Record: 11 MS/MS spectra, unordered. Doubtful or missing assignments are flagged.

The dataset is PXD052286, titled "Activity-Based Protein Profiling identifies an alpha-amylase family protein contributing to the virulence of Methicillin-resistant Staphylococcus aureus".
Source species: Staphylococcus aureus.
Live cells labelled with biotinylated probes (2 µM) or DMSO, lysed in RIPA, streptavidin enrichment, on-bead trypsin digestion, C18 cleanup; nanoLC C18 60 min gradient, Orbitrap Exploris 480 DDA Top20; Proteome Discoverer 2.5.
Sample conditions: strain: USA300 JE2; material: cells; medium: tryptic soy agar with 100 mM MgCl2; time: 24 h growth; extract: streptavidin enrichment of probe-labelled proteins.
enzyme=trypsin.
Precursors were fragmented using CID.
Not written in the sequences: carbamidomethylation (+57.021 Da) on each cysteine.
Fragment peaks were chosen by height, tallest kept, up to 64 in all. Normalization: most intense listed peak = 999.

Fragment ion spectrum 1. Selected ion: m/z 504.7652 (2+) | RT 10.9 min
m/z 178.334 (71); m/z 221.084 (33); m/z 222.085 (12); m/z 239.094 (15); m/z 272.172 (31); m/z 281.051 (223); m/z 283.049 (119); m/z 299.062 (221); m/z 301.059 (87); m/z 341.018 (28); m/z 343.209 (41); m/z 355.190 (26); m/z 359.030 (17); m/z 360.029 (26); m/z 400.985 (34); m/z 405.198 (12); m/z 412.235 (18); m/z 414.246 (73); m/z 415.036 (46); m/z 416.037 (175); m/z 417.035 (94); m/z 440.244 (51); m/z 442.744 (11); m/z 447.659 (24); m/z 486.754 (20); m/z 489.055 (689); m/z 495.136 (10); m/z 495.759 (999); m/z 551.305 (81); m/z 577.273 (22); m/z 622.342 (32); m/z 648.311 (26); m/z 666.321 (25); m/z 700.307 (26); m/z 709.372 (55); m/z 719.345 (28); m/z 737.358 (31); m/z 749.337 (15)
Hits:
#1 EGLSAHAAPR, probability 99%
Bond coverage: 7 of 9; Order not fixed by the main ion series: G2-L3, P9-R10
Assignments: 272.172: y2; 343.209: y3; 355.190: y7++; 414.246: y4; 440.244: y9++; 495.759: precursor-H2O++; 551.305: y5; 577.273: b6-H2O; 622.342: y6; 648.311: b7-H2O; 666.321: b7; 709.372: y7; 719.345: b8-H2O; 737.358: b8

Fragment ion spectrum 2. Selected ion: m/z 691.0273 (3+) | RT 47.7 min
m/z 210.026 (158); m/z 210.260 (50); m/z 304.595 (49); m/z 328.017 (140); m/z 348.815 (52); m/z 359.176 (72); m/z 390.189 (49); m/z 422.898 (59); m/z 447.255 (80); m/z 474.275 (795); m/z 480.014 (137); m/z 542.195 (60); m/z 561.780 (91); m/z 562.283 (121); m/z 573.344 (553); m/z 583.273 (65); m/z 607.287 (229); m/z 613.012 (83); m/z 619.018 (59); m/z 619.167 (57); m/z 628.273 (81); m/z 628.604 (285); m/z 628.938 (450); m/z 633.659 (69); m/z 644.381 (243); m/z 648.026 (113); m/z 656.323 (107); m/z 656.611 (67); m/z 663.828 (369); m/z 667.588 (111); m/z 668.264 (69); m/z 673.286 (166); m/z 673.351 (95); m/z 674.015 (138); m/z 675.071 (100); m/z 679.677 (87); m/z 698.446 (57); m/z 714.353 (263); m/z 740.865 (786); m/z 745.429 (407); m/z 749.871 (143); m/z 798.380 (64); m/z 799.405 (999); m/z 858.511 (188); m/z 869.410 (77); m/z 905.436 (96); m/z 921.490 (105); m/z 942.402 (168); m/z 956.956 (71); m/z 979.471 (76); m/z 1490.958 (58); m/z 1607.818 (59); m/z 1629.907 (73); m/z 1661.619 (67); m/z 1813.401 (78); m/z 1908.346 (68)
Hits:
#1 NNNNEVIAACLLTAVPVMK, probability 90%
Bond coverage: 7 of 18; Order not fixed by the main ion series: N1-I7, A9-L11, P16-K19
Assignments: 474.275: y4; 573.344: y5; 644.381: y6; 668.264: b6-NH3; 745.429: y7; 798.380: b7; 858.511: y8; 869.410: b8

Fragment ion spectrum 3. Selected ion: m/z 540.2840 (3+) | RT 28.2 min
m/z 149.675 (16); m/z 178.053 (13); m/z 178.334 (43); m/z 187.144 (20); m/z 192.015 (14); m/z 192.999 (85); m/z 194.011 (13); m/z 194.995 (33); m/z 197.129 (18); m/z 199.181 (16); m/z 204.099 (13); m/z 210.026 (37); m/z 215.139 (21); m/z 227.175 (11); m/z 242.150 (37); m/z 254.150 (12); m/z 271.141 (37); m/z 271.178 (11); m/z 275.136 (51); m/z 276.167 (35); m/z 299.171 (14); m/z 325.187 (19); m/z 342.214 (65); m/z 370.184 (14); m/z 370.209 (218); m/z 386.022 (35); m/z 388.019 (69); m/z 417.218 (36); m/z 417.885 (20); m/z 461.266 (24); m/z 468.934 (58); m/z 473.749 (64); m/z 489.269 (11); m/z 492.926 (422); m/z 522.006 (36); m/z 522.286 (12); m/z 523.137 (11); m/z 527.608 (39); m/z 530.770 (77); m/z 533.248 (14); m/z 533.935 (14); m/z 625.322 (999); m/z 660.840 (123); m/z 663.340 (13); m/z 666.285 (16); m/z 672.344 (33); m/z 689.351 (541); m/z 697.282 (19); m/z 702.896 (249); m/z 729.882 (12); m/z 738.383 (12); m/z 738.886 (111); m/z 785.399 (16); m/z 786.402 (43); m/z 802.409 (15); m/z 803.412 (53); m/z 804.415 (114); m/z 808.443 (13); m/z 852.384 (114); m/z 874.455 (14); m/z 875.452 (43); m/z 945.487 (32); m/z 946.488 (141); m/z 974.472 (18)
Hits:
#1 AAVGAPPMSVPHLDTR, probability 90%
Bond coverage: 6 of 15; Order not fixed by the main ion series: P6-V10, P11-D14, T15-R16
Assignments: 197.129: int. VP; 242.150: b3; 271.178: a4; 276.167: y2; 299.171: b4; 325.187: int. VGAP; 342.214: a5; 370.209: b5; 492.926: y14+++; 625.322: y11++; 660.840: y12++; 663.340: b14-H2O++; 672.344: b14++; 689.351: y13++; 729.882: y14-H2O++; 738.383: y6; 738.886: y14++

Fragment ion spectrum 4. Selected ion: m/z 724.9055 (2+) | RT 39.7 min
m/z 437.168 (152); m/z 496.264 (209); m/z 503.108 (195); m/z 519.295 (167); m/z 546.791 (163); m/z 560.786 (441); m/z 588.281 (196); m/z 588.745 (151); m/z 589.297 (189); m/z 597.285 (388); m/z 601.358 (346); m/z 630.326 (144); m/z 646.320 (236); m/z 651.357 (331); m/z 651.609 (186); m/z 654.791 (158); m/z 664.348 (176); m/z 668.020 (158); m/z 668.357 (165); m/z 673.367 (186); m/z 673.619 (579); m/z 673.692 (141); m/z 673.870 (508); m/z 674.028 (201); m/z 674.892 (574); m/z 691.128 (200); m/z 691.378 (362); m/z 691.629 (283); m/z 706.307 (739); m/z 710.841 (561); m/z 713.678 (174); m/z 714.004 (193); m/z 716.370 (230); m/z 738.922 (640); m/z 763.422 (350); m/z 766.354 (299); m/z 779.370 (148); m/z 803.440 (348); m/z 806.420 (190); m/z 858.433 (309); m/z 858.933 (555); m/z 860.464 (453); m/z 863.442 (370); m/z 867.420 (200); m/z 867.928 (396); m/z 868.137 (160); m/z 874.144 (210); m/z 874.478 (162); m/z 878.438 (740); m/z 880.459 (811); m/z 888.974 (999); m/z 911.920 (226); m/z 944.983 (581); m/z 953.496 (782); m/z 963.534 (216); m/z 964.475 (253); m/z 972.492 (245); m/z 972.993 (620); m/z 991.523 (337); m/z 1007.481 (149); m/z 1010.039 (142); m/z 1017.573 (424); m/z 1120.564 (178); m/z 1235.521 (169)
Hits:
#1 LMIQSIVSSELTK, probability 90%
Bond coverage: 4 of 12; Order not fixed by the main ion series: M2-Q4, S5-I6, S8-K13
Assignments: 664.348: y6; 668.357: y12++; 763.422: y7; 963.534: y9

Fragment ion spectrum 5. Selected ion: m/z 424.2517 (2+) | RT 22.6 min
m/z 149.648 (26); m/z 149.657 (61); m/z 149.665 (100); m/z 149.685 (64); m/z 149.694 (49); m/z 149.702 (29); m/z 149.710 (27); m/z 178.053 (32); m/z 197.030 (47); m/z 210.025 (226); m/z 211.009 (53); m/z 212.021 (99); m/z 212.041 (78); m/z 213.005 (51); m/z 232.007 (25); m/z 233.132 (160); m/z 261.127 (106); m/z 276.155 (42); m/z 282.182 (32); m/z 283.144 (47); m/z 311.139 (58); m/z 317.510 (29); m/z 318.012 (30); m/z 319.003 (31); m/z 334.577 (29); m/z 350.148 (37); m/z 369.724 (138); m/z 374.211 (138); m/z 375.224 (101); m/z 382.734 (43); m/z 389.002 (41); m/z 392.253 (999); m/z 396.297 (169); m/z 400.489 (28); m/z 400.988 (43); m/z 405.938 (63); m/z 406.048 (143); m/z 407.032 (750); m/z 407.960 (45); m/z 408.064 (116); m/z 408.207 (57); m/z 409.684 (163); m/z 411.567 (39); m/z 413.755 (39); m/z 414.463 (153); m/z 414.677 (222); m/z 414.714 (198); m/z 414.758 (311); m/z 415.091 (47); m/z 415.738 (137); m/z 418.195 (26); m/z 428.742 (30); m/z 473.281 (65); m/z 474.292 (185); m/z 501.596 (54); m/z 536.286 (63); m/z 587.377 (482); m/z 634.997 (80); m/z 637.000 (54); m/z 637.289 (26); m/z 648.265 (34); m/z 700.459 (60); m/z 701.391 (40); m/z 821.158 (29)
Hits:
#1 M[+15.9949]LLVVEK, probability 99%
Bond coverage: 6 of 6; Order not fixed by the main ion series: none
Assignments: 233.132: a2; 261.127: b2; 276.155: y2; 374.211: b3; 375.224: y3; 392.253: precursor-CH4SO++; 415.738: precursor-NH3++; 473.281: b4; 474.292: y4; 587.377: y5; 700.459: y6; 701.391: b6

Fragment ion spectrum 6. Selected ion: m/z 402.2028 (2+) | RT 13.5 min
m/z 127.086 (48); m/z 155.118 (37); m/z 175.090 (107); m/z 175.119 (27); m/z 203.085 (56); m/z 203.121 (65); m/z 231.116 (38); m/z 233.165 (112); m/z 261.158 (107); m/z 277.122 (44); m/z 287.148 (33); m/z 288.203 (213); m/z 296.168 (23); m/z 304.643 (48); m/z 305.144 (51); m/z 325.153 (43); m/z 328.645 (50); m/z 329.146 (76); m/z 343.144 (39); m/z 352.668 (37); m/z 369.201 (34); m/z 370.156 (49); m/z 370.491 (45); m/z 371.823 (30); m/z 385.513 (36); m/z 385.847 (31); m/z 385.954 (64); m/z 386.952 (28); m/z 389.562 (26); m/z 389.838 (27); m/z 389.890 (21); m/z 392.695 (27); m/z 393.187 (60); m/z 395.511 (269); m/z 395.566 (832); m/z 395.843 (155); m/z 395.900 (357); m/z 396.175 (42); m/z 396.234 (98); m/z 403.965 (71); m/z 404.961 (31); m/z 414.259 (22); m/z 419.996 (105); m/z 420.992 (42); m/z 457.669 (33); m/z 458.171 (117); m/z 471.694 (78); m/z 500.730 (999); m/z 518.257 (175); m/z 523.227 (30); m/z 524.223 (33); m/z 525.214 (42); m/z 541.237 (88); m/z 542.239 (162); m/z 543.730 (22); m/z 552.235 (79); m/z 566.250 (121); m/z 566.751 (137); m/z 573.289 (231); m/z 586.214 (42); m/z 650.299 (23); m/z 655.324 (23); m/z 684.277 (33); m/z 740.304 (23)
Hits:
#1 VMGFGHR, probability 85%
Bond coverage: 4 of 6; Order not fixed by the main ion series: G3-F4, G5-H6
Assignments: 175.119: y1; 203.121: a2; 231.116: b2; 287.148: y5++; 352.668: y6++; 369.201: y3; 573.289: y5

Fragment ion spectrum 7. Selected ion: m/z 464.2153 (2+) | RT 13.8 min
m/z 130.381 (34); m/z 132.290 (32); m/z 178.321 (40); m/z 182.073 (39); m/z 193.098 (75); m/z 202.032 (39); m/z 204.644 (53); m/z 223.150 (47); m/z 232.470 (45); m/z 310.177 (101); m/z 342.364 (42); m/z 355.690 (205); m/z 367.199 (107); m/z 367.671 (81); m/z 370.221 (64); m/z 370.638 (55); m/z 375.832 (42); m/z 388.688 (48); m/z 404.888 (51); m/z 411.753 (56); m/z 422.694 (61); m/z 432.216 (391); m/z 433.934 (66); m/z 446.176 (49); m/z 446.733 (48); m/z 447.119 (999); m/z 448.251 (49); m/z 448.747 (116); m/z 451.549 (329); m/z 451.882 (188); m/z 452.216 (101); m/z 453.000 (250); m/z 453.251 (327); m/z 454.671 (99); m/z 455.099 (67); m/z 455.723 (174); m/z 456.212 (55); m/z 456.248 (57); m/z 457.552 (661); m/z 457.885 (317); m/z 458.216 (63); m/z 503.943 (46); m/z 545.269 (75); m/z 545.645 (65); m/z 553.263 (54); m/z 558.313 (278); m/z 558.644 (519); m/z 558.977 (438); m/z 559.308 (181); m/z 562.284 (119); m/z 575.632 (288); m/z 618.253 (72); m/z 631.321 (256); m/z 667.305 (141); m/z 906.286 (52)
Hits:
#1 M[+15.9949]LNNEYK, probability 90%
Bond coverage: 3 of 6; Order not fixed by the main ion series: M1-L2, N4-E5, Y6-K7
Assignments: 310.177: y2; 432.216: precursor-CH4SO++; 553.263: y4; 618.253: b5; 667.305: y5

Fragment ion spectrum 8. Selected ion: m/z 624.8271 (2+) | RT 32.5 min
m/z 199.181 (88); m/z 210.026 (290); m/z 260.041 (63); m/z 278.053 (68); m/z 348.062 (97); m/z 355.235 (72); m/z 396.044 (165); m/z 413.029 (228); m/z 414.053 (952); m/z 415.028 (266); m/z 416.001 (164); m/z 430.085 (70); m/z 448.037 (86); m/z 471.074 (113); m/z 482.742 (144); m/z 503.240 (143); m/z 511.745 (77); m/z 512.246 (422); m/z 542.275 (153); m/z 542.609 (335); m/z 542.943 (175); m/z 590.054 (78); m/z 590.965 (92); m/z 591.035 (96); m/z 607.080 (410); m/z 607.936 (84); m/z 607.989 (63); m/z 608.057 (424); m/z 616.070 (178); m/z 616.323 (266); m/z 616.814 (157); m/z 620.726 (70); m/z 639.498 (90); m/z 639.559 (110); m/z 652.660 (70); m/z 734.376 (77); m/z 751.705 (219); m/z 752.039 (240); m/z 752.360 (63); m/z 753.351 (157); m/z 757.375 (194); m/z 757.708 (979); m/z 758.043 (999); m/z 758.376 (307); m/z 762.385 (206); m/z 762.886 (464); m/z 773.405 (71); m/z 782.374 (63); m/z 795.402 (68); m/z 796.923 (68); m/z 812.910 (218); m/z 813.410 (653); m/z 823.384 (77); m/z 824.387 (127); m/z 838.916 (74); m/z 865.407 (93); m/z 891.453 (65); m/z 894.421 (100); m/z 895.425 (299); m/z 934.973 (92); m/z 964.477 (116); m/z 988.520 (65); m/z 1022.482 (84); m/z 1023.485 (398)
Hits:
#1 LIQAADFDIDK, probability 90%
Bond coverage: 3 of 10; Order not fixed by the main ion series: A5-K11
Assignments: 199.181: a2; 355.235: b3; 511.745: y9++; 823.384: y7; 894.421: y8; 1022.482: y9

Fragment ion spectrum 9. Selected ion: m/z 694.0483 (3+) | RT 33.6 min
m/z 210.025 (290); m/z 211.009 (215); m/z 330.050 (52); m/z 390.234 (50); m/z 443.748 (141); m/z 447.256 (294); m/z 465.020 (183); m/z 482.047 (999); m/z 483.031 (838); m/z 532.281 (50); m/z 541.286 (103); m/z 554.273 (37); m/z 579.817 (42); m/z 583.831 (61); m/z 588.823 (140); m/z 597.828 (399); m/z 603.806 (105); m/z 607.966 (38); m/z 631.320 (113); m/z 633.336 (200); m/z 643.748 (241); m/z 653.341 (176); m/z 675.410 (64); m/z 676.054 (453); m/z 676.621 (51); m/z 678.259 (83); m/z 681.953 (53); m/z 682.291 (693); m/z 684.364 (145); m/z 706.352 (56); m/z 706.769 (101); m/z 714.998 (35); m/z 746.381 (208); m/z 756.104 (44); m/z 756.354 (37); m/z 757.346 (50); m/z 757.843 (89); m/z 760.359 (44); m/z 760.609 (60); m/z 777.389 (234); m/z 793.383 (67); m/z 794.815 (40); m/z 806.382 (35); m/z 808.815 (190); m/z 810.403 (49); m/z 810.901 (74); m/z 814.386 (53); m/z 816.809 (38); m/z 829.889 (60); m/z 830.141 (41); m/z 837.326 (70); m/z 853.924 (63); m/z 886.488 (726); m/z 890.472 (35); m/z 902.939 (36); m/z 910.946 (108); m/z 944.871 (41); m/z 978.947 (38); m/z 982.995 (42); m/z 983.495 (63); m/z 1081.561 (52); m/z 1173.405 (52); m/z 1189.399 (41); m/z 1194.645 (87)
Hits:
#1 IAHSTLLGSSNIPSIELAEK, probability 60%
Assignments: 443.748: y8++; 532.281: b11-H2O++; 541.286: b11++; 588.823: b12-H2O++; 597.828: b12++; 886.488: y8; 1081.561: b11; 1194.645: b12

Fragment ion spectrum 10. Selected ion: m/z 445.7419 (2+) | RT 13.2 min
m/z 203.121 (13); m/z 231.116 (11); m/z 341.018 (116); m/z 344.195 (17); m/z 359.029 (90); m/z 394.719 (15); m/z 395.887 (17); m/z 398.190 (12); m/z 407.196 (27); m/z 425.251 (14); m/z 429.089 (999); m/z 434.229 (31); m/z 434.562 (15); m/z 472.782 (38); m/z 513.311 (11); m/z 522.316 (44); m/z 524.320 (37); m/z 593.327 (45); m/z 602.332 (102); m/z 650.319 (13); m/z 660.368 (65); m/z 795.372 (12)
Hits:
#1 VMNSVVNK, probability 60%
Assignments: 203.121: a2; 231.116: b2; 660.368: y6

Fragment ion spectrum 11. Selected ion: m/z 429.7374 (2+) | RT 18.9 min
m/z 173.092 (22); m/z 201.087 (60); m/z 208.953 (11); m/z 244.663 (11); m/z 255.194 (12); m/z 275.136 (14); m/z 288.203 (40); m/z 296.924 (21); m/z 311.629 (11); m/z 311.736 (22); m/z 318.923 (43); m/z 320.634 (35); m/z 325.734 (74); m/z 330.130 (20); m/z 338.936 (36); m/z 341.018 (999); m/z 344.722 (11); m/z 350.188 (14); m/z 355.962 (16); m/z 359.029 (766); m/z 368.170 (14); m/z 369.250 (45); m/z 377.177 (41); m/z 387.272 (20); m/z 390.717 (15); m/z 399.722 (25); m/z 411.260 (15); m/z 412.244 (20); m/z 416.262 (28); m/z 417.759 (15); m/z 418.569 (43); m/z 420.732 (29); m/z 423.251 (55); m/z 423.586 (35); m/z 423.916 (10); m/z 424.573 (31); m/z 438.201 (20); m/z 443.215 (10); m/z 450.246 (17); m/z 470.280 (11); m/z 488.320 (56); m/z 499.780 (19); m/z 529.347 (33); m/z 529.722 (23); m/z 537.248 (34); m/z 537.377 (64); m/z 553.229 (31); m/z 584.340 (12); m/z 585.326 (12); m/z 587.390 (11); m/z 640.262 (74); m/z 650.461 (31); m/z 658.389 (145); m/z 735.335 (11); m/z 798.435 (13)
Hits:
#1 AEELQLR, probability 90%
Bond coverage: 4 of 6; Order not fixed by the main ion series: A1-E2, L6-R7
Assignments: 173.092: a2; 201.087: b2; 288.203: y2; 330.130: b3; 416.262: y3; 420.732: precursor-H2O++; 443.215: b4; 529.347: y4; 658.389: y5